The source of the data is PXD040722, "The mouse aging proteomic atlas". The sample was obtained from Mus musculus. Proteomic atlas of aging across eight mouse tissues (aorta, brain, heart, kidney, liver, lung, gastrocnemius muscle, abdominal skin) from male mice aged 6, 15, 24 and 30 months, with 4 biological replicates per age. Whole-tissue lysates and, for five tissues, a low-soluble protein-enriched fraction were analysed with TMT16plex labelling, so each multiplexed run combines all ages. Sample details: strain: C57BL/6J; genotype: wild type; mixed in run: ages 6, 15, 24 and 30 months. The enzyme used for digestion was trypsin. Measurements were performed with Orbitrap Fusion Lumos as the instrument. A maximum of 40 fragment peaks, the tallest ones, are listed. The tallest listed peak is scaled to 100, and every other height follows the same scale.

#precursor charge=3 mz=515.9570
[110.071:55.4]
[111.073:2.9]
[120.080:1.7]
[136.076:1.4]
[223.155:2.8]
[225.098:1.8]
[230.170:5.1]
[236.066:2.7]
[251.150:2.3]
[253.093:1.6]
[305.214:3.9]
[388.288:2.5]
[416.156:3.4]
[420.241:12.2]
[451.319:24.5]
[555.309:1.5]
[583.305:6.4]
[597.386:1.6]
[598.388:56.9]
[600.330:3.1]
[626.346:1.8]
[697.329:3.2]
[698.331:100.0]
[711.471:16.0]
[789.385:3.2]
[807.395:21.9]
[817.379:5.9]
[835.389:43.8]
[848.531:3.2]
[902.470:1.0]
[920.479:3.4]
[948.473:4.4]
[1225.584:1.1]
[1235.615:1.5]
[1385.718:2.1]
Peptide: [TMTpro]-DYDHLFK[TMTpro] [99%]
Modifications: a TMTpro tag on the N-terminus and a TMTpro tag on K7
Chemical formula: C60[13C]14H110N12[15N]4O19
Matched intensity: 93%
Backbone bonds with an ion: 6 of 6
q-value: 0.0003
Species: Mus musculus
Measured neutral mass: 1544.849 Da
Residues the ladder does not order: none
Assignments:
| m/z | ion |
|---|---|
| 698.331 | b3 |
| 598.388 | y2 |
| 110.071 | imm. H |
| 835.389 | b4 |
| 451.319 | y1 |
| 807.395 | a4 |
| 711.471 | y3 |
| 420.241 | b1 |
| 583.305 | b2 |
| 817.379 | b4-H2O |
| 948.473 | b5 |
| 305.214 | intact tag |
| 920.479 | a5 |
| 416.156 | int(YDH) |
| 848.531 | y4 |
| 111.073 | imm. H 13C |
| 223.155 | int(HL-CO) |
| 251.150 | int(HL) |
| 225.098 | int(DH-CO) |
| 120.080 | imm. F |
| 253.093 | int(DH) |
| 555.309 | a2 |
| 136.076 | imm. Y |